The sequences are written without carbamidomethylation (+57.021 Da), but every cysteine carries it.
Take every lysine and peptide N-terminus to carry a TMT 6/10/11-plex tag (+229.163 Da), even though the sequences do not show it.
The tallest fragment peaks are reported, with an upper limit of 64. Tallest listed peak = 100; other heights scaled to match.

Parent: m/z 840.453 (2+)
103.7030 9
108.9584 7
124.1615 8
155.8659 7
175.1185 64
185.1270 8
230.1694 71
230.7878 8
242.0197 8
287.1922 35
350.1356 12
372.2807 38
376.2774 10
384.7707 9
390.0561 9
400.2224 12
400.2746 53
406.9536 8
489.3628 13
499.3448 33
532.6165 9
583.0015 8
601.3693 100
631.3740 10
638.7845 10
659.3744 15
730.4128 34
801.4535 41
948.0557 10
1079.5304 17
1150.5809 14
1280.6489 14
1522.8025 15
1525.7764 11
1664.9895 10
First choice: GIVCAAYDAILER
Certainty: confident
PTMs: only the fixed ones
Chemical formula: C71[13C]4H123N18[15N]O22S
Calculated mass: 1678.8915 Da
Backbone bonds with an ion: 9 of 12
Species: Homo sapiens
Neutral mass: 1678.891 Da
Residues whose order the peaks leave open: Y7-D8, I10-E12
Ions assigned:
103.7030 9 none
108.9584 7 none
124.1615 8 none
155.8659 7 none
175.1185 64 y1
185.1270 8 int. AI
230.1694 71 intact tag
230.7878 8 none
242.0197 8 none
287.1922 35 b1
350.1356 12 int. AYD
372.2807 38 a2
376.2774 10 none
384.7707 9 none
390.0561 9 none
400.2224 12 y3-NH3
400.2746 53 b2
406.9536 8 none
489.3628 13 none
499.3448 33 b3
532.6165 9 none
583.0015 8 none
601.3693 100 y5
631.3740 10 none
638.7845 10 none
659.3744 15 b4
730.4128 34 b5
801.4535 41 b6
948.0557 10 none
1079.5304 17 b8
1150.5809 14 b9
1280.6489 14 y11
1522.8025 15 none
1525.7764 11 none
1664.9895 10 none

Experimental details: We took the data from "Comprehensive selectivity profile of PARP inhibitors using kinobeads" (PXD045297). organism=Homo sapiens. Experimental condition: material: lysate mix of HEK293, K-562, HepG2 cells and placenta; method: kinobeads pull-down, TMT labelled. The sample was digested using trypsin.